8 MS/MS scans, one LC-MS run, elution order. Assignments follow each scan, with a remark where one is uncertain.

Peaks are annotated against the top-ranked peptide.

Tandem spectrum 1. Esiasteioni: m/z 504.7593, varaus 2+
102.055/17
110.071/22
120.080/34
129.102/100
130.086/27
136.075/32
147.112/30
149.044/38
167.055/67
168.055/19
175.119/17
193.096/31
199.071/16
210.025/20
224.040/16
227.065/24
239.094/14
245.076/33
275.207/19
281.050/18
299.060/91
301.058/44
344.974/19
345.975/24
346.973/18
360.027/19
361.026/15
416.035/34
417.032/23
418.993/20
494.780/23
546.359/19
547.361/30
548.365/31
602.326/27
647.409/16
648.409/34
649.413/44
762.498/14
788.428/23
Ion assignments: y(1) +R 175.119, y(5) 602.326, y(7) +SV 788.428, a(2) 193.096, immonium Y 136.075
Candidates:
  GYSVTQTPR (prob. 55%)
  something else (prob. 45%)
Measured neutral mass: 1007.504 Da

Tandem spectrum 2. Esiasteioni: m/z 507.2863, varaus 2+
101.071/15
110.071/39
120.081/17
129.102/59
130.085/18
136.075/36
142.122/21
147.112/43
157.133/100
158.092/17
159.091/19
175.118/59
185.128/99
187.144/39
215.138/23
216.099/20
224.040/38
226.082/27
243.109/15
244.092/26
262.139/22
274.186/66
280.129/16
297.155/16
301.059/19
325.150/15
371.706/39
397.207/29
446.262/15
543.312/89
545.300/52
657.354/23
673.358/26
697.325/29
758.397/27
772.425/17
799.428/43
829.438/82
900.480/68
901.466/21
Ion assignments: y(1) +K 147.112, y(7)++ 371.706, y(8) +G 799.428, y(9) +T 900.480, b(2) +IT 215.138, y(1)-H2O 129.102, y(1)-NH3 130.085, a(2) 187.144
Candidates:
  ITGPDNAVVK (prob. 85%)
  something else (prob. 15%)
Formula: C44H76N12O15
Backbone bonds with an ion: 4 of 9
Measured neutral mass: 1012.558 Da
Residues the ladder does not order: P4-V9

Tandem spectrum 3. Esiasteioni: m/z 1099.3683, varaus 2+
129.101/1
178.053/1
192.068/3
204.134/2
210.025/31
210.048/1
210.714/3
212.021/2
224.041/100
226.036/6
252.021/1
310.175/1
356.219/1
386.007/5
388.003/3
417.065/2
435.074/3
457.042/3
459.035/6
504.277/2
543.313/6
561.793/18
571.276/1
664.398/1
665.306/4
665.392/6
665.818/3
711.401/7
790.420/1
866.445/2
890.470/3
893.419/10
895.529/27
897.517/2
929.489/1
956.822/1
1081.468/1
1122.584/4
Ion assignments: no assignments
Candidates: no reliable match
Measured neutral mass: 2196.722 Da

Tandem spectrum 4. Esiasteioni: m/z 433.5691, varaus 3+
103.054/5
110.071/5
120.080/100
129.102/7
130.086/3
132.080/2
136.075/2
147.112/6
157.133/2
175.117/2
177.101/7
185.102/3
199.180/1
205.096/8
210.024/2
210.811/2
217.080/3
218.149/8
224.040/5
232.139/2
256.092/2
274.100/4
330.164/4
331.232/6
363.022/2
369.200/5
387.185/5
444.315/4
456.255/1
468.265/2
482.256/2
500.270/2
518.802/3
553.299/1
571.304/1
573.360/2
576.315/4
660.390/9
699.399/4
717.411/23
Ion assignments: y(1) +R 175.117, y(2) +G 232.139, y(3) +H 369.200, y(3)++ 185.102, y(4) +V 468.265, y(9)++ 518.802, y(10)++ +D 576.315, int LRGE 456.255, immonium H 110.071, immonium F 120.080
Candidates:
  FDLRGELVHGR (prob. 70%)
  something else (prob. 30%)
Measured neutral mass: 1297.685 Da

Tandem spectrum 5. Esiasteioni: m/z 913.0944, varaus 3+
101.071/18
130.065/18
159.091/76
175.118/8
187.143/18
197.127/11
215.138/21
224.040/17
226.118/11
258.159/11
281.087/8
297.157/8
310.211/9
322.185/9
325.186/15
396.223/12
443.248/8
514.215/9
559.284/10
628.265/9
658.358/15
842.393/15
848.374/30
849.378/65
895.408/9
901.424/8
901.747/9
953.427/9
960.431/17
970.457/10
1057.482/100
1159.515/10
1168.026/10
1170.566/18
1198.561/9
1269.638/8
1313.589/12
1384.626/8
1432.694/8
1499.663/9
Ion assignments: no assignments
Candidates: none found
Measured neutral mass: 2736.261 Da

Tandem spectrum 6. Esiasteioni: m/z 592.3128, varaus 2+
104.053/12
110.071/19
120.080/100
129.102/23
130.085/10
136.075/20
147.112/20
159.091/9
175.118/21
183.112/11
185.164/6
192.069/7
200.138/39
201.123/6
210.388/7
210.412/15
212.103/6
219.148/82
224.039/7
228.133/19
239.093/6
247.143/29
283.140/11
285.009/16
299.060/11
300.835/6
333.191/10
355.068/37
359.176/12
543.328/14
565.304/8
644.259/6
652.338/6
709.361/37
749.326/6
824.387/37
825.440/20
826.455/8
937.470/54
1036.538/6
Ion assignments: y(1) +R 175.118, y(5) 565.304, y(6) +S 652.338, y(7) +G 709.361, y(8) +D 824.387, y(9) +L 937.470, y(10) +V 1036.538, b(2) +FV 247.143, a(2) 219.148, immonium F 120.080
Candidates:
  FVLDGSTFAAR (prob. 90%)
Formula: C54H82N14O16
Backbone bonds with an ion: 7 of 10
Measured neutral mass: 1182.611 Da
Residues the ladder does not order: T7-A10

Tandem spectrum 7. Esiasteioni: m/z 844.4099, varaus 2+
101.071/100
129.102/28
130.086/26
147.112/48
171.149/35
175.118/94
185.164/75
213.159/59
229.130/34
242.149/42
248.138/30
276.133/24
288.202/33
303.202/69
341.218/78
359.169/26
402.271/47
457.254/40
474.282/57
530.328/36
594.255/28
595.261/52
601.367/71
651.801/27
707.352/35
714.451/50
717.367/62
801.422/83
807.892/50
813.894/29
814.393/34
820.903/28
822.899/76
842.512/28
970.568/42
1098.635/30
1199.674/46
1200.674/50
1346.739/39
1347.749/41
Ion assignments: no assignments
Candidates: unknown
Measured neutral mass: 1686.805 Da
Seems to contain ions of: VLQFTQQQLAQVGVK (2+), giving y(1) 147.112, b(2) 213.159, y(3) 303.202, b(3) 341.218, y(4) 402.271, y(5) 530.328, y(6) 601.367, y(7) 714.451, y(8) 842.512, y(9) 970.568, y(11) 1199.674, y(12) 1346.739

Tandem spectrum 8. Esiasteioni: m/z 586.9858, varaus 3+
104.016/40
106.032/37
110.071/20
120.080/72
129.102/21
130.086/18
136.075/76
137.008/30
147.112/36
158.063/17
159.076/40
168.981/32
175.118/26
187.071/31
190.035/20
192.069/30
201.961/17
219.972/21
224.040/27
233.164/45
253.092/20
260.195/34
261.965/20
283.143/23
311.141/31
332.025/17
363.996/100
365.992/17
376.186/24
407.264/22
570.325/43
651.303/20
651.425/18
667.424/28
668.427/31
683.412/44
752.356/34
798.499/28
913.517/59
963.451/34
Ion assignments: no assignments
Candidates: unknown
Measured neutral mass: 1757.936 Da

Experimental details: The protein sample was treated with trypsin for digestion. Measured on Q Exactive HF.